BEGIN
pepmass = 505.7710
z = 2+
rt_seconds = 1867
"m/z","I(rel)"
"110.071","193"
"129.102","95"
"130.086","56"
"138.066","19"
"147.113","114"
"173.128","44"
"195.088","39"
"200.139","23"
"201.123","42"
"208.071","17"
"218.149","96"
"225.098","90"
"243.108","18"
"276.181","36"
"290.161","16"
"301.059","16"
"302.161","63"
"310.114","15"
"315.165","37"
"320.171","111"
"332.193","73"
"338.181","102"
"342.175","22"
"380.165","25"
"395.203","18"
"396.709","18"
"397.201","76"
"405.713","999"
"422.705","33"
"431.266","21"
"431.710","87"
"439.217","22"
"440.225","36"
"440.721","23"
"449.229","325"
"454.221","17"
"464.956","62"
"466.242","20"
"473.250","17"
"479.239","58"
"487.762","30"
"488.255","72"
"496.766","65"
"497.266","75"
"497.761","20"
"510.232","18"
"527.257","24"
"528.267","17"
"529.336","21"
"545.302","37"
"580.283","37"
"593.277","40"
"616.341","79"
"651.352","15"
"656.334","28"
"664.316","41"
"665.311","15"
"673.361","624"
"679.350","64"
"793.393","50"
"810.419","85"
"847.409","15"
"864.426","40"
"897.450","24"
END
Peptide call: LSHGANVNAK
ID confidence: 99%
Chemical formula: C42H71N15O14; Calculated monoisotopic mass: 1009.5305 Da; Share of listed intensity explained: 83%; Backbone bonds with an ion: 9 of 9; Taxon: Homo sapiens; Order not fixed by the main ion series: none
Ion assignments: {"110.071": "immonium H", "129.102": "y1-H2O", "130.086": "y1-NH3", "147.113": "y1", "173.128": "a2", "195.088": "internal-HG", "200.139": "y2-H2O", "201.123": "b2", "218.149": "y2", "225.098": "internal-SH", "243.108": "internal-GAN", "315.165": "y3-NH3", "320.171": "b3-H2O", "332.193": "y3", "338.181": "b3", "342.175": "internal-GANV", "380.165": "internal-HGAN", "395.203": "b4", "397.201": "b8++", "405.713": "y8++", "440.225": "y9-H2O++", "440.721": "y9-NH3++", "449.229": "y9++", "466.242": "b5", "496.766": "precursor-H2O++", "497.266": "precursor-H2O++ iso1", "545.302": "y5", "580.283": "b6", "616.341": "y6", "651.352": "a7", "656.334": "y7-NH3", "673.361": "y7", "679.350": "b7", "793.393": "b8", "810.419": "y8", "847.409": "b9-NH3", "864.426": "b9", "897.450": "y9"}

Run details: Source species: Homo sapiens. The peptide ions were fragmented by HCD.